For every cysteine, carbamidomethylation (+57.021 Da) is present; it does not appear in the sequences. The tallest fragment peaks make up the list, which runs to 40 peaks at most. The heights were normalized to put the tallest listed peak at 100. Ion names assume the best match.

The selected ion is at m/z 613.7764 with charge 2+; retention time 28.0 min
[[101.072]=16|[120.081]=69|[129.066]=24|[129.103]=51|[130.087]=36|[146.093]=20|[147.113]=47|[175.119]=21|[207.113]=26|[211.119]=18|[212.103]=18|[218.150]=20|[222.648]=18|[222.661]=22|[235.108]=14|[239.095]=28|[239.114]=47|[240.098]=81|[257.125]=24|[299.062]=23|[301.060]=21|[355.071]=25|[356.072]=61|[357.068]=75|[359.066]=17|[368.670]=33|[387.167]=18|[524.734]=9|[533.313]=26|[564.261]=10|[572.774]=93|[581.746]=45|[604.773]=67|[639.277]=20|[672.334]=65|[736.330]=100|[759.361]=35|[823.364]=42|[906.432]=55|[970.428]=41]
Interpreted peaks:
- y1 +R, 175.12
- y5, 639.28
- y6 +P, 736.33
- y6^2+, 368.67
- y7 +S, 823.36
- y8 +F, 970.43
- b2 +QQ, 257.13
- y6-64, 672.33
- y7-64, 759.36
- y8-64, 906.43
- b2-18, 239.11
- b2-17, 240.10
- b3-17, 387.17
- a1, 101.07
- prec-18^2+, 604.77
- imm F, 120.08
ID: QQFSPSM[+15.9949]TER
Certainty: 99%
Alternatives: nothing close
Modified residues: oxidation on M7; Formula: C50H79N15O19S; Matched intensity: 50%; Cleavages seen: 5 of 9; From protein: E3 ubiquitin-protein ligase DTX3L (DTX3L, Q8TDB6); Taxon: Homo sapiens; Residues whose order the peaks leave open: S6-E9

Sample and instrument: The sample material stems from Homo sapiens. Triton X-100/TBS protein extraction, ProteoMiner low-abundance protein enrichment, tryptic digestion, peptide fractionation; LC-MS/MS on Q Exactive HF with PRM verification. Sample conditions: material: bladder tissue; method: LC-MS/MS, Q Exactive HF. Digestion protease: trypsin. Fragmentation was done with HCD.